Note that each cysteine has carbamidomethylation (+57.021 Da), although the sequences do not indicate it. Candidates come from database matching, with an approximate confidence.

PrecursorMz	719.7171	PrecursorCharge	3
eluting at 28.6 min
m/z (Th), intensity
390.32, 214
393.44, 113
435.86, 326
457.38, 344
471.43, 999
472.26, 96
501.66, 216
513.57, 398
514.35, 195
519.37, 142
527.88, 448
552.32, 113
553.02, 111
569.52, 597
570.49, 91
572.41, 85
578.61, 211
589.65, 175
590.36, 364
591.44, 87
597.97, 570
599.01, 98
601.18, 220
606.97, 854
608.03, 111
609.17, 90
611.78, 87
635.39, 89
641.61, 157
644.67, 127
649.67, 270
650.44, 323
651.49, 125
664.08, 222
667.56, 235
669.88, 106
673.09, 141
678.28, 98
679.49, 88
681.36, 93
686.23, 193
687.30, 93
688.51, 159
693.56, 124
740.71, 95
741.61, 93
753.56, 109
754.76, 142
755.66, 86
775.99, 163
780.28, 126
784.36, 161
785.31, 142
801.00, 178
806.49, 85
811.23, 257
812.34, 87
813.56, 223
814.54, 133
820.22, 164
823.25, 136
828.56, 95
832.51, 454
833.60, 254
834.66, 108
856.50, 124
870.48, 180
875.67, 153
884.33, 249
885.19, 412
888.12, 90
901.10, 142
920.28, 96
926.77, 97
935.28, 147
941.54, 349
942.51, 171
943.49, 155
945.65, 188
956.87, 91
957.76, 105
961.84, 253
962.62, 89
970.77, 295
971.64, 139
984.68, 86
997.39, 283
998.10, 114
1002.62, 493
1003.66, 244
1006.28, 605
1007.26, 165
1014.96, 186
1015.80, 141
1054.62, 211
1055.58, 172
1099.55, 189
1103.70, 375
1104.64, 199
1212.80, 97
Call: LNERHYGALTGLNKAETAAK
Est. probability: 99%
PTMs: none
Share of listed intensity explained: 53%
Bonds covered: 16 of 19
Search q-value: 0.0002
Source protein: Phosphoglycerate mutase 1 (PGAM1, Q5ZLN1)
Protein positions: 87-106
Neutral mass: 2156.129 Da
Residues whose order the peaks leave open: L1-E3, N13-K14
Matched peaks: 390.32 y4, 435.86 b7++, 471.43 b8++, 519.37 y5, 527.88 b9++, 552.32 y11++, 569.52 b10-H2O++, 572.41 y6-H2O, 578.61 b10++, 590.36 y6, 591.44 y6 13C, 597.97 b11-H2O++, 606.97 b11++, 644.67 y13++, 650.44 b5, 651.49 b5 13C, 673.09 y14++, 754.76 y15++, 813.56 b6, 820.22 b15++, 823.25 y16++, 832.51 y8, 833.60 y8 13C, 870.48 b7, 901.10 y17++, 935.28 b17++, 941.54 b8, 942.51 b8 13C, 945.65 y9, 970.77 b18++, 1002.62 y10, 1003.66 y10 13C, 1006.28 b19++, 1054.62 b9, 1055.58 b9 13C, 1103.70 y11, 1104.64 y11 13C

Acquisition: The sample derives from Gallus gallus. Sperm protein content of fertile (fertility above 70%) and subfertile (below 40%) meat-type roosters was compared by label-free GeLC-MS/MS. The aim was to find proteins linked to sperm fertilizing ability. Experimental condition: material: spermatozoa. Digestion: trypsin. Acquired on LTQ Orbitrap Velos. Low-resolution MS/MS; allow 0.5 m/z on fragment masses.